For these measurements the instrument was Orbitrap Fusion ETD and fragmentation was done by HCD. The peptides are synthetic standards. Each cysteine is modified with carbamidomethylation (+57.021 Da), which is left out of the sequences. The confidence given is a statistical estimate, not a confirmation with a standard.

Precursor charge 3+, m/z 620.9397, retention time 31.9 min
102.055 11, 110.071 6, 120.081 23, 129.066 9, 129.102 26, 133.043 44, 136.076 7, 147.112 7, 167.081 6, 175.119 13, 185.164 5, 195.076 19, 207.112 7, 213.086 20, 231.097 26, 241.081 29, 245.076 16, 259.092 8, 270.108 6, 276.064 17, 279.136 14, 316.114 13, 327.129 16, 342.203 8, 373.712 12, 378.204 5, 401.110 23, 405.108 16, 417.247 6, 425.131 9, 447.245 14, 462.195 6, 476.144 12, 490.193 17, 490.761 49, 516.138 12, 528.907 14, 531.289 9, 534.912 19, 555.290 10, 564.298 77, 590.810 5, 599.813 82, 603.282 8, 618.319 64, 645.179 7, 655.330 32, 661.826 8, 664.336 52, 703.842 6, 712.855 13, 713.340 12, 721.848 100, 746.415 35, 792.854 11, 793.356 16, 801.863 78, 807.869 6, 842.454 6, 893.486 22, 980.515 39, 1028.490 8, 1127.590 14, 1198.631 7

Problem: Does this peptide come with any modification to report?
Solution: Modifications to report: none.

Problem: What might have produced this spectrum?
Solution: EECDEAFSFKSNLER (very high)

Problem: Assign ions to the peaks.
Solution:
102.055 → a1
120.081 → imm. F
133.043 → imm. C(cam)
175.119 → y1
231.097 → a2
241.081 → b2-H2O
245.076 → int DE
259.092 → b2
276.064 → int CD
316.114 → int DEA
373.712 → y6++
401.110 → b3-H2O
405.108 → int ECD
417.247 → y3
447.245 → y7++
476.144 → int CDEA
490.761 → y8++
516.138 → b4-H2O
531.289 → y4
534.912 → y13+++
555.290 → y9-H2O++
564.298 → y9++
590.810 → y10-H2O++
599.813 → y10++
618.319 → y5
645.179 → b5-H2O
655.330 → y11-H2O++
664.336 → y11++
713.340 → y12-NH3++
721.848 → y12++
746.415 → y6
792.854 → y13-H2O++
793.356 → y13-NH3++
801.863 → y13++
893.486 → y7
980.515 → y8
1127.590 → y9
1198.631 → y10